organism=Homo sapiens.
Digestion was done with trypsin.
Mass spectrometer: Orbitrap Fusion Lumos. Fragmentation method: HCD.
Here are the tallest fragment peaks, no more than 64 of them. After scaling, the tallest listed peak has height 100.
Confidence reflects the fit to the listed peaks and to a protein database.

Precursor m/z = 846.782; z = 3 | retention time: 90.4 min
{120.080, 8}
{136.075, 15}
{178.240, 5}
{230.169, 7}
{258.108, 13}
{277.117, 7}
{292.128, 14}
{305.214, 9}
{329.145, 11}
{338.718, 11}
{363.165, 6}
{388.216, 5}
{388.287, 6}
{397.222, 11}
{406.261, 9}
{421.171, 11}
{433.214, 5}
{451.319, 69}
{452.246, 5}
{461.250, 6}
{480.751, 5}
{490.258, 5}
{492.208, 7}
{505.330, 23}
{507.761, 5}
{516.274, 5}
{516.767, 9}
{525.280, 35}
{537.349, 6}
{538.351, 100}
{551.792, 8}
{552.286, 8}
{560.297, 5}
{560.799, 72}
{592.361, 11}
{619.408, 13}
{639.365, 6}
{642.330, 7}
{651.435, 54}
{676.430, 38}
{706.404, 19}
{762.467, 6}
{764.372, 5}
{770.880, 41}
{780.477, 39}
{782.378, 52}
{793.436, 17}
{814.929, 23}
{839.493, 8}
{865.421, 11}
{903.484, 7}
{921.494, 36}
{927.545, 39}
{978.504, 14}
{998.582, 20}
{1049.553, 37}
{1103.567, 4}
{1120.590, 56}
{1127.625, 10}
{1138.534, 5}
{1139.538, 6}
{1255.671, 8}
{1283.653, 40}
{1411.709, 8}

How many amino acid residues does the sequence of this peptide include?
17 residues long.

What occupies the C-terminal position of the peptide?
That is lysine (K).

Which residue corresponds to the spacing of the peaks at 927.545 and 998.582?
Peak-to-peak difference 71.037; matches alanine (A), residue mass 71.037.

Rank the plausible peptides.
[TMTpro]-TVSNSQQAYQEAFEISK[TMTpro] (99%)

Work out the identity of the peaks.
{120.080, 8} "immonium F"
{136.075, 15} "immonium Y"
{178.240, 5} "?"
{230.169, 7} "?"
{258.108, 13} "int. QE"
{277.117, 7} "int. FE"
{292.128, 14} "int. YQ"
{305.214, 9} "intact tag"
{329.145, 11} "int. QEA"
{338.718, 11} "?"
{363.165, 6} "int. QAY"
{388.216, 5} "?"
{388.287, 6} "?"
{397.222, 11} "?"
{406.261, 9} "b1"
{421.171, 11} "int. YQE"
{433.214, 5} "?"
{451.319, 69} "y1"
{452.246, 5} "?"
{461.250, 6} "?"
{480.751, 5} "?"
{490.258, 5} "?"
{492.208, 7} "int. AYQE"
{505.330, 23} "b2"
{507.761, 5} "?"
{516.274, 5} "?"
{516.767, 9} "?"
{525.280, 35} "?"
{537.349, 6} "?"
{538.351, 100} "y2"
{551.792, 8} "?"
{552.286, 8} "?"
{560.297, 5} "?"
{560.799, 72} "?"
{592.361, 11} "b3"
{619.408, 13} "?"
{639.365, 6} "?"
{642.330, 7} "?"
{651.435, 54} "y3"
{676.430, 38} "?"
{706.404, 19} "b4"
{762.467, 6} "y4-H2O"
{764.372, 5} "?"
{770.880, 41} "?"
{780.477, 39} "y4"
{782.378, 52} "?"
{793.436, 17} "b5"
{814.929, 23} "?"
{839.493, 8} "?"
{865.421, 11} "?"
{903.484, 7} "b6-H2O"
{921.494, 36} "b6"
{927.545, 39} "y5"
{978.504, 14} "?"
{998.582, 20} "y6"
{1049.553, 37} "b7"
{1103.567, 4} "b8-NH3"
{1120.590, 56} "b8"
{1127.625, 10} "y7"
{1138.534, 5} "?"
{1139.538, 6} "?"
{1255.671, 8} "?"
{1283.653, 40} "b9"
{1411.709, 8} "b10"

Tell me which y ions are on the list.
y1, y2, y3, y4, y5, y6 and y7.

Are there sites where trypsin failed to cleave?
No missed sites.

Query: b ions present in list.
b1, b2, b3, b4, b5, b6, b7, b8, b9 and b10.